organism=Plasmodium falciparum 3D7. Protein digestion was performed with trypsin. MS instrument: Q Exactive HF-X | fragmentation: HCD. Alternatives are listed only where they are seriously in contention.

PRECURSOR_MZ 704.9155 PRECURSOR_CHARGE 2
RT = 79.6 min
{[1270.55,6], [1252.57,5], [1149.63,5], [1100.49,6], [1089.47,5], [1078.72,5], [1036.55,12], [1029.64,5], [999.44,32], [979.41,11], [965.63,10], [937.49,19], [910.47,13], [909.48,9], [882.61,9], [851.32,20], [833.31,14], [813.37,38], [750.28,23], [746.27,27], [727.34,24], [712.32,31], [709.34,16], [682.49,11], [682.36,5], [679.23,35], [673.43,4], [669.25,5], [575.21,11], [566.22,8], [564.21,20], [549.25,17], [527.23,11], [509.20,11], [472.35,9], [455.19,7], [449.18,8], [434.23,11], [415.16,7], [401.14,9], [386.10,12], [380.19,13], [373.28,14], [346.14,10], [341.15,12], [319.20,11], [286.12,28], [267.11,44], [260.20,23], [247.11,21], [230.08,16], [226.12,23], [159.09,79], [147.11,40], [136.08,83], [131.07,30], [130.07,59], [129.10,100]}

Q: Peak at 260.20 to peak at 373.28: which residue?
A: Gap: 113.08 | Match: leucine or isoleucine (L/I) | Residue mass: 113.08

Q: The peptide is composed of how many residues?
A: 12 residues.

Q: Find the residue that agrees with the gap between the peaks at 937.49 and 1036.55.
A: They sit 99.06 apart, and that matches valine (V) (residue mass 99.07).

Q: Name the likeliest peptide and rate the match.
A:
1) (ac)-SHLM(ox)SLPIVLLK | confident, 99%

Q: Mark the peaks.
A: {"y1-H2O": 129.10, "y1": 147.11, "y2": 260.20, "b2": 267.11, "y3": 373.28, "b3": 380.19, "y4": 472.35, "b4": 527.23, "y6": 682.49, "b6-H2O": 709.34, "b6": 727.34, "y8": 882.61, "b8": 937.49, "y9": 1029.64, "b9": 1036.55, "y10-CH4SO": 1078.72, "b10": 1149.63}

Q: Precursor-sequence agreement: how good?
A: The theoretical value, m/z 704.9153, yields a relative error of +0.3 ppm.

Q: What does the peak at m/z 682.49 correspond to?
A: The annotation at m/z 682.49 is y6, which stands for the last 6 residues (PIVLLK), charge 1+.

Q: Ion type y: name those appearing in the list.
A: y1, y2, y3, y4, y6, y8 and y9.

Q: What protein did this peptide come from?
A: T-complex protein 1 subunit eta (MAL3P3.6, O77323), residues 2 to 13.